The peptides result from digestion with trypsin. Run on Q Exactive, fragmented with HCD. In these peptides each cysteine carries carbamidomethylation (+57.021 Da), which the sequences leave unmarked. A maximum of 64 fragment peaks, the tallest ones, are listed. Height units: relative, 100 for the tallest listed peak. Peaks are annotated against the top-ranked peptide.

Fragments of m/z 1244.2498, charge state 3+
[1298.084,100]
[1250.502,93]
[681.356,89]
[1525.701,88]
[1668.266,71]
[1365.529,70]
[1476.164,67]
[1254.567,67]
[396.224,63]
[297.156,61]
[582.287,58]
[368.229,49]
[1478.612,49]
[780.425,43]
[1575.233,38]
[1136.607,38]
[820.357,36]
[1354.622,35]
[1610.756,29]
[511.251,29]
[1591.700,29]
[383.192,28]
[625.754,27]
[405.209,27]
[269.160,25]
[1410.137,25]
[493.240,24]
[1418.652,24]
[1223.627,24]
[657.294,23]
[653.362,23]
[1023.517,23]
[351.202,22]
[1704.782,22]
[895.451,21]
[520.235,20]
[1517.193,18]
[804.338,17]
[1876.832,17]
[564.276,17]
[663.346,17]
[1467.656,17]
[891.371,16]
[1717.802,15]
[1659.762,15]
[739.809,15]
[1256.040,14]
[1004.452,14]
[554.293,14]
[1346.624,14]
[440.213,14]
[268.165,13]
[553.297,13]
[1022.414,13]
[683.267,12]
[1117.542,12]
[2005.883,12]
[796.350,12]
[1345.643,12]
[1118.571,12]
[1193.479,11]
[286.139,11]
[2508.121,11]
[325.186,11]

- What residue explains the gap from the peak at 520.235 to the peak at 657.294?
  Gap 137.059: histidine (H), residue mass 137.059.

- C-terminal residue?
  R, arginine.

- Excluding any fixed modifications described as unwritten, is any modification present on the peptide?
  No, nothing to report.

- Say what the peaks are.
  405.209	y(3) +TER
520.235	y(4) +D
657.294	y(5) +H
820.357	y(6) +Y
1022.414	y(8) +SD
1193.479	y(10) +GN
1250.502	y(11) +G
625.754	y(11)++
1365.529	y(12) +D
683.267	y(12)++
1478.612	y(13) +I
739.809	y(13)++
1591.700	y(14) +L
796.350	y(14)++
1704.782	y(15) +L
1876.832	y(17) +GD
2005.883	y(18) +E
2508.121	y(22)
1254.567	y(22)++
1298.084	y(23)++ +S
1354.622	y(24)++ +I
1418.652	y(25)++ +Q
1476.164	y(26)++ +D
1525.701	y(27)++ +V
1575.233	y(28)++ +V
1610.756	y(29)++ +A
1668.266	y(30)++ +D
1717.802	y(31)++ +V
297.156	b(4)
396.224	b(5) +V
511.251	b(6) +D
582.287	b(7) +A
681.356	b(8) +V
780.425	b(9) +V
895.451	b(10) +D
1023.517	b(11) +Q
1136.607	b(12) +I
1223.627	b(13) +S
1410.137	y(25)-NH3++
1467.656	y(26)-NH3++
1517.193	y(27)-NH3++
1659.762	y(30)-NH3++
493.240	b(6)-H2O
564.276	b(7)-H2O
663.346	b(8)-H2O
1118.571	b(12)-H2O
269.160	a(4)
368.229	a(5)
554.293	a(7)
653.362	a(8)
268.165	internal PAV
286.139	internal AVD
325.186	internal GPAV
383.192	internal PAVD
553.297	internal PAVDAV

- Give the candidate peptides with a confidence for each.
  AGPAVDAVVDQISPYLEEGDLLIDGGNSDYHDTER
Confidence in the match: 99%

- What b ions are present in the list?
  b4, b5, b6, b7, b8, b9, b10, b11, b12 and b13.

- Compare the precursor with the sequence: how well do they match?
  From the calculated m/z, 1244.2500, an error of -0.2 ppm follows.